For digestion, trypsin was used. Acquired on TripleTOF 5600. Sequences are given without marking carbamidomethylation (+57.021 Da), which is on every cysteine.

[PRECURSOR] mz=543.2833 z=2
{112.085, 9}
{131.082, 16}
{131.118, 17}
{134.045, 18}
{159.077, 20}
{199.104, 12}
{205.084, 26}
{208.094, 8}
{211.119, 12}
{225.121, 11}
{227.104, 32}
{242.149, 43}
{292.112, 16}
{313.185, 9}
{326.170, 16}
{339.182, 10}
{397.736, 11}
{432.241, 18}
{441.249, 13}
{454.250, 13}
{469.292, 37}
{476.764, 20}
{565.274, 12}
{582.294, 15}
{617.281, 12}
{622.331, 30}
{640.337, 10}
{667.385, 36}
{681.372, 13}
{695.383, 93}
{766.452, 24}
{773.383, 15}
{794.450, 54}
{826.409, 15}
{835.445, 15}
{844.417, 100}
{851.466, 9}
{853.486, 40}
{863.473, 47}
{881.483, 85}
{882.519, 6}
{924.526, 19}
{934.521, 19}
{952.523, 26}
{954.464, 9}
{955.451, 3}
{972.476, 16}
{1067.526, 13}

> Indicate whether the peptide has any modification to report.
The answer is no.

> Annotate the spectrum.
131.082 (internal SA-CO), 134.045 (y1), 159.077 (internal SA), 205.084 (y2), 225.121 (b2-NH3), 227.104 (internal PE), 242.149 (b2), 292.112 (y3), 313.185 (b3), 326.170 (internal PEV), 397.736 (b7²⁺), 432.241 (b8-H2O²⁺), 441.249 (b8²⁺), 469.292 (b4), 476.764 (b9²⁺), 617.281 (y6), 667.385 (a6), 695.383 (b6), 773.383 (y7), 794.450 (b7), 826.409 (y8-H2O), 844.417 (y8), 853.486 (a8), 863.473 (b8-H2O), 881.483 (b8), 924.526 (a9), 934.521 (b9-H2O), 952.523 (b9), 954.464 (y9-H2O), 955.451 (y9-NH3), 972.476 (y9)

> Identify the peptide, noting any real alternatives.
  LQARPEVSAD (prob. 99%)

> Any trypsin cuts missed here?
No, none.

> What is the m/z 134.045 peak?
Ion: y1. m/z: 134.045. Corresponds to the last residue (D), charge 1+.

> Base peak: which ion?
The ion observed at m/z 844.417 is y8. It represents the last 8 residues (ARPEVSAD), charge 1+.

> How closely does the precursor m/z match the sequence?
The theoretical m/z is 543.2829, which gives an error of +0.7 ppm.